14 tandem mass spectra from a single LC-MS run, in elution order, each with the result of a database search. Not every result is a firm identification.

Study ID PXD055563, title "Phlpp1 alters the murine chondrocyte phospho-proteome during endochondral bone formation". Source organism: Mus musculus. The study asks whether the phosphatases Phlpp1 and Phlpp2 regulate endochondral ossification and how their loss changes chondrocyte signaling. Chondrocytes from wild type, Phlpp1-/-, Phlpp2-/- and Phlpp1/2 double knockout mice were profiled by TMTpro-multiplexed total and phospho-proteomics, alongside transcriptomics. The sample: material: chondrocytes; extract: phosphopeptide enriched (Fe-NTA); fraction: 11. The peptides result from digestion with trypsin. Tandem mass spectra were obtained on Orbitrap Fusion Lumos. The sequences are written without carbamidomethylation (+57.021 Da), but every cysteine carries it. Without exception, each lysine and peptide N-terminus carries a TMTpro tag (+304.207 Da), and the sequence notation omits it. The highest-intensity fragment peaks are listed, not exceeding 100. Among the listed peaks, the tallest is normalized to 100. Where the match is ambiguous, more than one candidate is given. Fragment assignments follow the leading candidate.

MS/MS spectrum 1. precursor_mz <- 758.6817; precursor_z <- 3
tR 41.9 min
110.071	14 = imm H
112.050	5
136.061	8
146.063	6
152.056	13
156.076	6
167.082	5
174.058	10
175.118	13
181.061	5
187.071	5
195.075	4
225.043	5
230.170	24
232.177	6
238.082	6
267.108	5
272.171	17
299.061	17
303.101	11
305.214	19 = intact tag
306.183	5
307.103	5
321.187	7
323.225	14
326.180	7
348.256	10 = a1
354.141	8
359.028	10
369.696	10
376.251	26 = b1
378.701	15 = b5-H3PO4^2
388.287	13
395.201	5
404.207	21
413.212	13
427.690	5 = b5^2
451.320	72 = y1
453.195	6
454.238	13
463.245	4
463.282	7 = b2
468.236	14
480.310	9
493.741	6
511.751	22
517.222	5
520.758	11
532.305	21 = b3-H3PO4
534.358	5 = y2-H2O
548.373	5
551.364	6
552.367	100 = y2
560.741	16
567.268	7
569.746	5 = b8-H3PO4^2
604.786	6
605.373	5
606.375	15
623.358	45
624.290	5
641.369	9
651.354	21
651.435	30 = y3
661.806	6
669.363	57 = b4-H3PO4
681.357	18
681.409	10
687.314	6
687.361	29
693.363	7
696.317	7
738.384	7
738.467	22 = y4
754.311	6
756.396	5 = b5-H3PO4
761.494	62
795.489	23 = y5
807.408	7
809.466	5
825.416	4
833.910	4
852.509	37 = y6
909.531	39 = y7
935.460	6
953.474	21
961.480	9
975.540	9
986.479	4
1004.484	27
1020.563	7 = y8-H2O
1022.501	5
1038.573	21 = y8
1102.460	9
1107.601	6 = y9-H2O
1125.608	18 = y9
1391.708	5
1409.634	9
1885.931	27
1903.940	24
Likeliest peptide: ASS[Phospho]HSS[Phospho]QSQ[Deamidated]GGGSVTK, 90%
Formula: C74[13C]14H148N22[15N]4O39P2
Cleavages seen: 12 of 15
Taxon: Mus musculus

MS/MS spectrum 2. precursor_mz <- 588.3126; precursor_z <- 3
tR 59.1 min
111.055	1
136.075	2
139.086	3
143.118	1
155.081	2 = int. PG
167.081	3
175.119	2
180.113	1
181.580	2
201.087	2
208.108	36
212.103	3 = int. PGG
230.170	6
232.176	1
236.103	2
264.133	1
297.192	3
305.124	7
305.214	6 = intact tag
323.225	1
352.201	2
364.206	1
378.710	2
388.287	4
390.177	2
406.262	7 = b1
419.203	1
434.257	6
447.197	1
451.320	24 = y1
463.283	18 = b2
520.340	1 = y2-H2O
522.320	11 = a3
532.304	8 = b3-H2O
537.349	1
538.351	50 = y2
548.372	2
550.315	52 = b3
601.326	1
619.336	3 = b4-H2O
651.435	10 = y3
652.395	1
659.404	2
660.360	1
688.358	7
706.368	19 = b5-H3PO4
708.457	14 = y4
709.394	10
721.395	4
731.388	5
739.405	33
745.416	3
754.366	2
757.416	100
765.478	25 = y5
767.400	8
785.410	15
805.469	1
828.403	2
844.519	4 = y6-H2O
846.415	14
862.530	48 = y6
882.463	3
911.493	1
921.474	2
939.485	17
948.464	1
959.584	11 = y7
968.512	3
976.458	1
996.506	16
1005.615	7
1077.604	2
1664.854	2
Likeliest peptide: TGSSS[Phospho]PPGGLSK, 95% / TGSS[Phospho]SPPGGLSK, 5%
The site of the modification is ambiguous.
Formula: C60[13C]14H126N15[15N]4O27P
Cleavages seen: 10 of 11
Taxon: Mus musculus

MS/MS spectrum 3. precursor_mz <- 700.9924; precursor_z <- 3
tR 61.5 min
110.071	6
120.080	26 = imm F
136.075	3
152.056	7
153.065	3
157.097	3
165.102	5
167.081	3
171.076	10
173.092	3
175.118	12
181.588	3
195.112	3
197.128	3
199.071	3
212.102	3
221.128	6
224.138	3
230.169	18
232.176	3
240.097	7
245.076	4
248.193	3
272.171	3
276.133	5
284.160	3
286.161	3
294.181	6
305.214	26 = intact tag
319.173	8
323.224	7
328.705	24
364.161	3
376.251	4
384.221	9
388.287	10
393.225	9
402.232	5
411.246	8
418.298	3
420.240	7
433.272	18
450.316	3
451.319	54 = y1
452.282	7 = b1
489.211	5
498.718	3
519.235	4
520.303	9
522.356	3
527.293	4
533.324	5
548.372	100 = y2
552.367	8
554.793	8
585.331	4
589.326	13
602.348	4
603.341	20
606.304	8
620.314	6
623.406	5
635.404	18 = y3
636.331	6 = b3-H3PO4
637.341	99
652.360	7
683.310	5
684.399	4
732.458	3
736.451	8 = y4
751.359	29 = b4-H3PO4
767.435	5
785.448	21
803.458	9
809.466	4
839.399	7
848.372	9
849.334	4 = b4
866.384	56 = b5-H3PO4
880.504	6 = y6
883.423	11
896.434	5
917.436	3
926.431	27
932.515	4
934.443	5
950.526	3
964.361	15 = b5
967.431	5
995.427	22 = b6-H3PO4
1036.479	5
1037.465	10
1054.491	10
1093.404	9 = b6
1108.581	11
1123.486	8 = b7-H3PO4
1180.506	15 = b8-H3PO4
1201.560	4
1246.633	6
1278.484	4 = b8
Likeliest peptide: FS[Phospho]DDDEQGSTSPK, 99%
Formula: C73[13C]14H136N17[15N]4O36P
Cleavages seen: 10 of 12
Taxon: Mus musculus

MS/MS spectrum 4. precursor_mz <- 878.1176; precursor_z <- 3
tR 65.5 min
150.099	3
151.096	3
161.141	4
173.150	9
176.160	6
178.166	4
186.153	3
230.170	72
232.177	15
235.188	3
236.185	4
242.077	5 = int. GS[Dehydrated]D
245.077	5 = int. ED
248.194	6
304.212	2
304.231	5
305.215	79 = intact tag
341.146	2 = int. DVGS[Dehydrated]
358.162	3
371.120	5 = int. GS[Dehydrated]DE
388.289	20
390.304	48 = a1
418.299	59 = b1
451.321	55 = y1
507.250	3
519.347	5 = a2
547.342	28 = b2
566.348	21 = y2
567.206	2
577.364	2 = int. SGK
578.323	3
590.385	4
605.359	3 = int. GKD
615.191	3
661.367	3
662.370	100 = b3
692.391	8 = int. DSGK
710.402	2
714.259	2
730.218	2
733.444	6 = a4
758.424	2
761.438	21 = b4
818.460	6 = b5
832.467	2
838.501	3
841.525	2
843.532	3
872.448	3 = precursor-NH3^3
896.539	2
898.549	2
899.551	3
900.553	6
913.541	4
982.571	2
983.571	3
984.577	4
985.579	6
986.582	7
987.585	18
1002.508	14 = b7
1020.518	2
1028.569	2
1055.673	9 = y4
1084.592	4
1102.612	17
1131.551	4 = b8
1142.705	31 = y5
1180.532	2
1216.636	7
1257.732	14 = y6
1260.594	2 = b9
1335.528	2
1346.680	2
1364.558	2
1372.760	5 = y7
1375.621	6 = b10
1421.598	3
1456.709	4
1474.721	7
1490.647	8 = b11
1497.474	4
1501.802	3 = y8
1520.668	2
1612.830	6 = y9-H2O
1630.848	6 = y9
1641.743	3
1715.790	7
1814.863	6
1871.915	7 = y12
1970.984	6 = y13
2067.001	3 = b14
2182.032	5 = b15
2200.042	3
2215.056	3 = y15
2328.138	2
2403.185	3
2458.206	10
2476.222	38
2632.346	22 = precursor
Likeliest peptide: IEDVGS[Dehydrated]DEEDDSGKDK, 65% / IEDVGSDE[Dehydrated]EDDSGKDK, 15% / IEDVGSD[Dehydrated]EEDDSGKDK, 10%
The site of the modification is ambiguous.
Taxon: Mus musculus

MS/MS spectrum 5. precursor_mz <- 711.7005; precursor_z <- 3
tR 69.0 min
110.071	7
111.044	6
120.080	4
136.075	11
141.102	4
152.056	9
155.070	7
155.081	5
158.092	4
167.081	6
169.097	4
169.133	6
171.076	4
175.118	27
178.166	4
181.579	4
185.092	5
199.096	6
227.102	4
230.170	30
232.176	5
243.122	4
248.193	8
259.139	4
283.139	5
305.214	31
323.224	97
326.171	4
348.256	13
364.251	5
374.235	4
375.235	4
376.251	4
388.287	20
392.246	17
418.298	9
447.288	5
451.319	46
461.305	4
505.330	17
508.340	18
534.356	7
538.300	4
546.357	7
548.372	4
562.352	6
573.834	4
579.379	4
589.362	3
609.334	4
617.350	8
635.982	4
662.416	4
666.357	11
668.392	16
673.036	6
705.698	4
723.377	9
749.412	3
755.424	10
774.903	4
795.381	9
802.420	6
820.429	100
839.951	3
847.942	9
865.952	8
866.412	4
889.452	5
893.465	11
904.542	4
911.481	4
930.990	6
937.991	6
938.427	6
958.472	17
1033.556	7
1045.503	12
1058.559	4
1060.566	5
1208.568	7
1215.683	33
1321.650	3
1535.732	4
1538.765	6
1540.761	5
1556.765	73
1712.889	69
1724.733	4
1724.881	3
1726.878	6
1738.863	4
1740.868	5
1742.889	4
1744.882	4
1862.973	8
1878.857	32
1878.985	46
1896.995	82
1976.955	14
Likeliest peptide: no confident match

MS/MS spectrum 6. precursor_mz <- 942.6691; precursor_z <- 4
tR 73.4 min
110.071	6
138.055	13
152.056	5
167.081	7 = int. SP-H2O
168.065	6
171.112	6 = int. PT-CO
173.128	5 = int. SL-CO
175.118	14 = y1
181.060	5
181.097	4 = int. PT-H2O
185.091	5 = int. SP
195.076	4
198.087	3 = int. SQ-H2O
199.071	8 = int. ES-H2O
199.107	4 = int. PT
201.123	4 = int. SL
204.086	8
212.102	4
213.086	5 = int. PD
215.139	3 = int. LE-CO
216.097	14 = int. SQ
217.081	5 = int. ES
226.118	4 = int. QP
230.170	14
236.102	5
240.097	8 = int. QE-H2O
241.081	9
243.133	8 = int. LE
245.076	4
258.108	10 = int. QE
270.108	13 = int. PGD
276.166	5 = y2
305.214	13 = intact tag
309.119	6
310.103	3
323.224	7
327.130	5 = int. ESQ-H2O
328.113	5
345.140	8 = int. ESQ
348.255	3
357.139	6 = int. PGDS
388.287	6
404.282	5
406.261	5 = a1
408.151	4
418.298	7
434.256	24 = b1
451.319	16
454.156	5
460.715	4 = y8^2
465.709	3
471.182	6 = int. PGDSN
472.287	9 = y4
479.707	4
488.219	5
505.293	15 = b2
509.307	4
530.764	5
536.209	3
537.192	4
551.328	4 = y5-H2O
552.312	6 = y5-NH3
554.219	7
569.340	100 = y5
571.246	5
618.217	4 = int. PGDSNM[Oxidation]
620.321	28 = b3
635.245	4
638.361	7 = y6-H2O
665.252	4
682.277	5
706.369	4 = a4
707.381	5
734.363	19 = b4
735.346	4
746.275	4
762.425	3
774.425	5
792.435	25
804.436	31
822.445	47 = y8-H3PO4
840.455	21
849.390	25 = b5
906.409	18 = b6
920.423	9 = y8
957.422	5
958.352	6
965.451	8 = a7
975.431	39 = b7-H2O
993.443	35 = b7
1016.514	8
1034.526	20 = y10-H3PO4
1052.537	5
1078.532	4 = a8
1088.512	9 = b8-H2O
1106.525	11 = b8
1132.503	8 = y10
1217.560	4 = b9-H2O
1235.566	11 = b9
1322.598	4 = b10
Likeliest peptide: EADNN[Deamidated]GSLESQELPTPGDSNM[Oxidation]QPDPS[Phospho]SPPVTR, 85%
Formula: C145[13C]7H241N40[15N]2O65PS
Cleavages seen: 16 of 31
Taxon: Mus musculus

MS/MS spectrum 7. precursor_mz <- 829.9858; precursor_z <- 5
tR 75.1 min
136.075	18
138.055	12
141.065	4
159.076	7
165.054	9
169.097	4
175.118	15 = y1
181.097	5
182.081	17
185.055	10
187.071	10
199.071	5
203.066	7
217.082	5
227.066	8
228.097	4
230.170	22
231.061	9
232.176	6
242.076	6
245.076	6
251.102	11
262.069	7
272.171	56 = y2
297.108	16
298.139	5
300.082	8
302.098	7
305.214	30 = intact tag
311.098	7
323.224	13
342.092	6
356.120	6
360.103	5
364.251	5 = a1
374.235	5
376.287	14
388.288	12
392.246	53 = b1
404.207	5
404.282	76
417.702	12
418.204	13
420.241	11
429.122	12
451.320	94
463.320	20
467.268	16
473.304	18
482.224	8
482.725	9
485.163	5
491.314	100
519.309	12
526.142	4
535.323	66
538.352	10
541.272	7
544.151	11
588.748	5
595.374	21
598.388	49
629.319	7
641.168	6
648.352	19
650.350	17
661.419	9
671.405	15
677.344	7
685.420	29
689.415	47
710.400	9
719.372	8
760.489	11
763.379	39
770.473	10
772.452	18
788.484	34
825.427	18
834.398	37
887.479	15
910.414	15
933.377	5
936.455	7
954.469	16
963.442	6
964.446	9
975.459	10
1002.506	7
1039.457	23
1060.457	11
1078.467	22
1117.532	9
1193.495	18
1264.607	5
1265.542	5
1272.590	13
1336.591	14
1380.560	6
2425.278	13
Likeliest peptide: SLSDATMLIDSSEEDEDLEEDSSREQ[Deamidated]AISAVSEPR, 35% / SLSDATMLIDSSEEDEDLEEDSSREQAISAVSEPR selected as M+1, 10%
Deamidation and a 13C precursor both add about 1 Da.

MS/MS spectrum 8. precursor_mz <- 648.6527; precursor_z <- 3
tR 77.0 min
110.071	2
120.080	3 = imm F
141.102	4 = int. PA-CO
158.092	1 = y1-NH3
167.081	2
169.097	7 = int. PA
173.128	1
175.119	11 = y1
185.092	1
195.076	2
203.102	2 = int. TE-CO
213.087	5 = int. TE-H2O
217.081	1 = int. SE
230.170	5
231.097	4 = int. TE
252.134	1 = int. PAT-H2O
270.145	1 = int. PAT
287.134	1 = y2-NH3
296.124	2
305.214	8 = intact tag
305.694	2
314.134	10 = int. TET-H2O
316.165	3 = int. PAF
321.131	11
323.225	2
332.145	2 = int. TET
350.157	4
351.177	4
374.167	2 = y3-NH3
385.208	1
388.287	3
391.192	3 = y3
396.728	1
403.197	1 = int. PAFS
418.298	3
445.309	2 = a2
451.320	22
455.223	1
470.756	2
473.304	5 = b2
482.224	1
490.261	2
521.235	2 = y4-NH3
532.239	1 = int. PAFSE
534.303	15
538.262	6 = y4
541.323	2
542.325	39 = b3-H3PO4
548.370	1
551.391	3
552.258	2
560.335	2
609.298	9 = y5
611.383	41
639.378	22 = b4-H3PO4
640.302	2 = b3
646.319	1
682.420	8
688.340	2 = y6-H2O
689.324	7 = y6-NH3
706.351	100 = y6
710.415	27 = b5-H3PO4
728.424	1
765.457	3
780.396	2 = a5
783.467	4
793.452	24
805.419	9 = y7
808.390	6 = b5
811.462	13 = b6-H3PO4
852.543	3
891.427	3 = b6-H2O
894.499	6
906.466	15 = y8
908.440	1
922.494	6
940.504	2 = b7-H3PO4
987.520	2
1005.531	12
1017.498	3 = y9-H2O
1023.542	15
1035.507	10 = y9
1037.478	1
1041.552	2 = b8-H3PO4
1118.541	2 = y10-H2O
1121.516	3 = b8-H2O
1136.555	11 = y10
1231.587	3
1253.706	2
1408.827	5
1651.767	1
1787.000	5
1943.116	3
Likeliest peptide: PAS[Phospho]PATETVPAFSER, 99%
Formula: C76[13C]7H132N19[15N]2O30P
Cleavages seen: 11 of 14
Taxon: Mus musculus

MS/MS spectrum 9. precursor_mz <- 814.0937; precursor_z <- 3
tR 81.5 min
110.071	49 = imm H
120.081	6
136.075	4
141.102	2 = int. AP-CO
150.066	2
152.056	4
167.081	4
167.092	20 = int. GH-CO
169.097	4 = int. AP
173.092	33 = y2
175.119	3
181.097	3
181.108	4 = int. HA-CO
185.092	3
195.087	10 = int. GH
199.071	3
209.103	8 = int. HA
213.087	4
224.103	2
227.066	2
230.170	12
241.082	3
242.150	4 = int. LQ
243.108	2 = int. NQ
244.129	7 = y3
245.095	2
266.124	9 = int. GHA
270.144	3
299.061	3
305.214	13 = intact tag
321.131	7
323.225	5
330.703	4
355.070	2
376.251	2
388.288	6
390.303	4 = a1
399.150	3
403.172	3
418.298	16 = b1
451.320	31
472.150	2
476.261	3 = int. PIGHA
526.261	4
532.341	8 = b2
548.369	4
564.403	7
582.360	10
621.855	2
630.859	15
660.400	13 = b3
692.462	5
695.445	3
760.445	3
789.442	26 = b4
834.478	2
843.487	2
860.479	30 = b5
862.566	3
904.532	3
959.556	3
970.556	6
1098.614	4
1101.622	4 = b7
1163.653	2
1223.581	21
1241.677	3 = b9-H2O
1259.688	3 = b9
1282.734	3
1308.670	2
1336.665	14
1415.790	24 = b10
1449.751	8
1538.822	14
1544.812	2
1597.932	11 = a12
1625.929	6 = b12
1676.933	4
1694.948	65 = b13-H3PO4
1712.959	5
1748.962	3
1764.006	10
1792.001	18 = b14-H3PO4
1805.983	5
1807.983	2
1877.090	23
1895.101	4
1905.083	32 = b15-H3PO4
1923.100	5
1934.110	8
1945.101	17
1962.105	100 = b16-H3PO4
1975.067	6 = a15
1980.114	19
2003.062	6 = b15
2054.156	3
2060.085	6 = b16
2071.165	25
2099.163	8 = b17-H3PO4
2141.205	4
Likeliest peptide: LNQEALQTGRPLS[Phospho]PIGHAPG, 99%
Formula: C97[13C]7H172N29[15N]2O34P
Cleavages seen: 13 of 19
Taxon: Mus musculus

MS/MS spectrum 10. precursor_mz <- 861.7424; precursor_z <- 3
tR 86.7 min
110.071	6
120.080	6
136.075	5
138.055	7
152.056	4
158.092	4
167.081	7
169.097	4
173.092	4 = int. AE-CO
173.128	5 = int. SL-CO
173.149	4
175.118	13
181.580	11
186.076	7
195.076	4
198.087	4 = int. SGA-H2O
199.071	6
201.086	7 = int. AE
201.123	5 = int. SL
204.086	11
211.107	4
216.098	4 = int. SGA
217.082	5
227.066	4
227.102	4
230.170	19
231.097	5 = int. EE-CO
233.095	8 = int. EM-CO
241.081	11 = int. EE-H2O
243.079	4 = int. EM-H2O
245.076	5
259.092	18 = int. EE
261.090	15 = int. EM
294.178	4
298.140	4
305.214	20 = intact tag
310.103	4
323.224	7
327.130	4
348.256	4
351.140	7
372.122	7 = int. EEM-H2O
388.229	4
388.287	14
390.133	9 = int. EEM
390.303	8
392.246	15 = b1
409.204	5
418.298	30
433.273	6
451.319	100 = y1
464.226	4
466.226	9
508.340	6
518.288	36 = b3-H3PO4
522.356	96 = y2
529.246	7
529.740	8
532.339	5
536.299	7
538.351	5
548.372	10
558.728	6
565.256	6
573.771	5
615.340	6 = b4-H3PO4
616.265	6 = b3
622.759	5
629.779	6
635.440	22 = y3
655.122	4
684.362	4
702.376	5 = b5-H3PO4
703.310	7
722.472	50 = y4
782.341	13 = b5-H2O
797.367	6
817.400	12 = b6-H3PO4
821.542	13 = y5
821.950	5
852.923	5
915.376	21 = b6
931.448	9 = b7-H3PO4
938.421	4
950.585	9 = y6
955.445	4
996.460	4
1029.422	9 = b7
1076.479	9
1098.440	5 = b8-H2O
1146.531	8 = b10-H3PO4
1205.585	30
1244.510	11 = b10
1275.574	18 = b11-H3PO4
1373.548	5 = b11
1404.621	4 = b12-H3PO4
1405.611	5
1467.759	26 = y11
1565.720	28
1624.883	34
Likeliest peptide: SGS[Phospho]PSDNSGAEEMEVSLAK, 98%
Formula: C91[13C]14H174N23[15N]4O43PS
Cleavages seen: 13 of 18
Taxon: Mus musculus

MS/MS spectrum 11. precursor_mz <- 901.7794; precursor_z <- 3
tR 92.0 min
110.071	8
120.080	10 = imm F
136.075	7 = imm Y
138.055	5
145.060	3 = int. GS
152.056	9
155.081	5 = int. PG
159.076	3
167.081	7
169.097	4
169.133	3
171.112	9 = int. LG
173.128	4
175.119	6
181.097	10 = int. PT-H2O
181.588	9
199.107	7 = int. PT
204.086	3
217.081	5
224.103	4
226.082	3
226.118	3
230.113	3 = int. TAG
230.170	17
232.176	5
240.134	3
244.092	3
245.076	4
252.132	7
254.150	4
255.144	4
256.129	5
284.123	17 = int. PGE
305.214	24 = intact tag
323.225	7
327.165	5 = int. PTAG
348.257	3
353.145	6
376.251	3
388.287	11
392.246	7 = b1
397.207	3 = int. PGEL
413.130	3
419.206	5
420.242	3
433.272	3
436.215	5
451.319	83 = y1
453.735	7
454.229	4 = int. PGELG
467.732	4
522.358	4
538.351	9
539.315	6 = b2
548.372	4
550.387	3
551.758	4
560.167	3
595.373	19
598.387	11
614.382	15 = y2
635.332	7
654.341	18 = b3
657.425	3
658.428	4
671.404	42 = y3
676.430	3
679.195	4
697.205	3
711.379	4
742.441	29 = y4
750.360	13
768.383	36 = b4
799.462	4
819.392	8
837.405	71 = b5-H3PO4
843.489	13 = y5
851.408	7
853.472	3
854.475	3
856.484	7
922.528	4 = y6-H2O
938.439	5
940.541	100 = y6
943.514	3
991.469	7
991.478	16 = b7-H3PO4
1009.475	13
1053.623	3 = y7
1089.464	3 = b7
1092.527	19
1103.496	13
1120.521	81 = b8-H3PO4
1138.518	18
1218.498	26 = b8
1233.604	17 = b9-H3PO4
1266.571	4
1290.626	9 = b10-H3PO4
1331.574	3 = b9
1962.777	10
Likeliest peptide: SFDNS[Phospho]PGELGSSSLPTAGYK selected as M+1, 99%
Formula: C103[13C]14H183N24[15N]4O42P
Cleavages seen: 14 of 19
Taxon: Mus musculus

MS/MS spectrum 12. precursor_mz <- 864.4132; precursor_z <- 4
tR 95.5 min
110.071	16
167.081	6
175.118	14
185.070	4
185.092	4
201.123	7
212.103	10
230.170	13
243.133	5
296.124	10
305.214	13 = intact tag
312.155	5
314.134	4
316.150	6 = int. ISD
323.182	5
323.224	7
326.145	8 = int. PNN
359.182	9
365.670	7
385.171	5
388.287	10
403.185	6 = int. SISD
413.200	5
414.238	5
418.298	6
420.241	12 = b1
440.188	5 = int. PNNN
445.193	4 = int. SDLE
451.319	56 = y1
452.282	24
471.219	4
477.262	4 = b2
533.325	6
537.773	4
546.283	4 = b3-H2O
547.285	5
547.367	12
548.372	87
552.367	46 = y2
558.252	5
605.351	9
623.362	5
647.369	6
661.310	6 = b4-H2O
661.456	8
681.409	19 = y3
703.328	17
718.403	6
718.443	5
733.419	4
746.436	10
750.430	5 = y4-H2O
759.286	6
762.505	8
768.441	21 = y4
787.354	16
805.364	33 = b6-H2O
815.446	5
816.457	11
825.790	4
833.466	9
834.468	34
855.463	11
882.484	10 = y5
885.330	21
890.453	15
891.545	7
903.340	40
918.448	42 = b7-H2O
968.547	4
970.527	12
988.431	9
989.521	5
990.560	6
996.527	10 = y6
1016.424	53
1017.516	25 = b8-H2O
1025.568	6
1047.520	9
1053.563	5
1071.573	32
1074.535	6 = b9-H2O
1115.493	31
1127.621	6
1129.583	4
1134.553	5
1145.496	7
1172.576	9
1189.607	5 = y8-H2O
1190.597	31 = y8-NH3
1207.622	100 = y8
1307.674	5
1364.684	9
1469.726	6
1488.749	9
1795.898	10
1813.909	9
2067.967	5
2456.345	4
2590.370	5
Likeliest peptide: N[Deamidated]GSDSGLVGS[Phospho]GSSISDLESLPNNNSETK, 90%
Formula: C126[13C]14H231N34[15N]4O60P
Cleavages seen: 9 of 27
Taxon: Mus musculus

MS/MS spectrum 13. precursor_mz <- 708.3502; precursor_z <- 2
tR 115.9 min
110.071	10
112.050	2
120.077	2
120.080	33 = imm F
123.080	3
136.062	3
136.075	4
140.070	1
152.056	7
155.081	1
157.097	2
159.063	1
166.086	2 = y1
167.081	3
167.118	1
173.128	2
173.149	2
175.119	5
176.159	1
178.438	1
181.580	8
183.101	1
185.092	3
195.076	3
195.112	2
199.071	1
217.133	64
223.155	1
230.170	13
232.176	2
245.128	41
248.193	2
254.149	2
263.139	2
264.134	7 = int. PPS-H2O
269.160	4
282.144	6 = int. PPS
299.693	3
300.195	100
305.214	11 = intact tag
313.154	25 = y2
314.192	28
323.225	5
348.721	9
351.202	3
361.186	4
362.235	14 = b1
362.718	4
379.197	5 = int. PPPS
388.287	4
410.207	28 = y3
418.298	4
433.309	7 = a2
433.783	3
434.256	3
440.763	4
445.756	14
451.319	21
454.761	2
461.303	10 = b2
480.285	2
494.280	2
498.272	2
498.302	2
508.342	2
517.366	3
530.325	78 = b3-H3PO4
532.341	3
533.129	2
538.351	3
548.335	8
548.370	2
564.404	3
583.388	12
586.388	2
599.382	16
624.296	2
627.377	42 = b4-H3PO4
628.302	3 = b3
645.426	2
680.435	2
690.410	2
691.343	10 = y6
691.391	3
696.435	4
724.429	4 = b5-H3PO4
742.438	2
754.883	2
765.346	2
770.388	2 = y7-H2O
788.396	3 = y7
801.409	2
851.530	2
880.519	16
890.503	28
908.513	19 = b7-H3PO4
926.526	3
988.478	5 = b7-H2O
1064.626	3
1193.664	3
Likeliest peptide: GVS[Phospho]PPPSPFF, 99%
Formula: C59[13C]7H96N11[15N]2O19P
Cleavages seen: 7 of 9
Taxon: Mus musculus

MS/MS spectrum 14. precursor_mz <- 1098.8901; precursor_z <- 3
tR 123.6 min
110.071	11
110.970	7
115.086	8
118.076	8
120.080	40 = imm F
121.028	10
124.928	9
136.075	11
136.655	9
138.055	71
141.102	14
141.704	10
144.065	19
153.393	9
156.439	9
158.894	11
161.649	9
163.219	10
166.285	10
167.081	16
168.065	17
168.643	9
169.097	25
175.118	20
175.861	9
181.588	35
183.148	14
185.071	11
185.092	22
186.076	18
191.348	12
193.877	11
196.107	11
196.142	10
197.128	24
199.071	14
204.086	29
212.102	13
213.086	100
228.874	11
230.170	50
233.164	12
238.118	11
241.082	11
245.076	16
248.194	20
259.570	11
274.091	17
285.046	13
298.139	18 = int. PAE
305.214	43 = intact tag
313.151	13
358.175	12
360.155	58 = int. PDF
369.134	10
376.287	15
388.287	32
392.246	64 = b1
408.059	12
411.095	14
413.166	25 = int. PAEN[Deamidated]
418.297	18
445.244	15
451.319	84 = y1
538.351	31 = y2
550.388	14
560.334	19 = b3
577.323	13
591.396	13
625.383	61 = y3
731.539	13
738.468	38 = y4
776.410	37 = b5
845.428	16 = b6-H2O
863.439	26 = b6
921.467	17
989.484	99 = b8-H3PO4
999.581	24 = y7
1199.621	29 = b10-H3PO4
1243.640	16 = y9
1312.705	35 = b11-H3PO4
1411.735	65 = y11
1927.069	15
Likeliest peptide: SPASESGS[Phospho]PLLPDFLPAEN[Deamidated]GGFLSSK selected as M+1, 90%
Formula: C132[13C]14H228N29[15N]4O50P
Cleavages seen: 11 of 25
Taxon: Mus musculus